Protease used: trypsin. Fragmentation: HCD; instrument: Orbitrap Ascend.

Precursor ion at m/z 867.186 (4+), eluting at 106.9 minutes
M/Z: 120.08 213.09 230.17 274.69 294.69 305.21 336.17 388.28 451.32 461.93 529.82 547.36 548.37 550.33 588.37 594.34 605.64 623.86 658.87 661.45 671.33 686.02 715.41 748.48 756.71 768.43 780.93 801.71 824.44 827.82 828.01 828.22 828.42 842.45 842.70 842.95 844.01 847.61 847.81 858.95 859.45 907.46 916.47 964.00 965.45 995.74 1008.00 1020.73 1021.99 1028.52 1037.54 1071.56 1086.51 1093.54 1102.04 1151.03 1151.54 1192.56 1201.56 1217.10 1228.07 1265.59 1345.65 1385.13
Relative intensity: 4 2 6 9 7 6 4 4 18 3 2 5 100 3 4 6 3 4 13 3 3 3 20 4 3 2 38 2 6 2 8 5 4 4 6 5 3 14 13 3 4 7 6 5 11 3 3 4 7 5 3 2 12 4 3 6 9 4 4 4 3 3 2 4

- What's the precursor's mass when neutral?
  From (m/z − 1.00728) × 4 we get 3464.715 Da.

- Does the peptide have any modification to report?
  Yes, it has a TMTpro tag on the N-terminus, a TMTpro tag on K4, phosphorylation on S10 and a TMTpro tag on K23.

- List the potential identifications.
  1) [TMTpro]-SFSK[TMTpro]EELMSS[Phospho]DLEETAGSTSIPK[TMTpro] (confidence 0.85)
2) [TMTpro]-SFSK[TMTpro]EELMS[Phospho]SDLEETAGSTSIPK[TMTpro] (confidence 0.10)
Localization is not certain.

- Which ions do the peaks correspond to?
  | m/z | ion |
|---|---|
| 548.37 | y2 |
| 780.93 | b8++ |
| 715.41 | b7++ |
| 451.32 | y1 |
| 658.87 | b6++ |
| 1086.51 | b13++ |
| 965.45 | b11++ |
| 1151.54 | b14++ iso1 |
| 274.69 | y2++ |
| 1021.99 | b12++ |
| 305.21 | whole tag |
| 916.47 | b11-H3PO4++ |
| 824.44 | b9++ |
| 1151.03 | b14++ |
| 594.34 | b5++ |
| 1192.56 | b15-H2O++ |
| 748.48 | y4 |
| 859.45 | b10-H3PO4++ iso1 |
| 1201.56 | b15++ |
| 120.08 | imm. F |
| 661.45 | y3 |
| 1228.07 | b16-H2O++ |
| 1265.59 | b17++ |
| 1037.54 | b13-H3PO4++ |
| 1102.04 | b14-H3PO4++ |
| 858.95 | b10-H3PO4++ |
| 529.82 | b4++ |

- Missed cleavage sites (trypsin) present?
  Number missed: 1, directly after K4.

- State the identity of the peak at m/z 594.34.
  m/z 594.34 is b5++: the first 5 residues (SFSKE), charge 2+.

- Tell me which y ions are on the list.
  y1, y2, y3 and y4.

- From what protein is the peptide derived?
  Nucleolar protein 56 (NOP56, O00567, Homo sapiens), residues 511 to 533.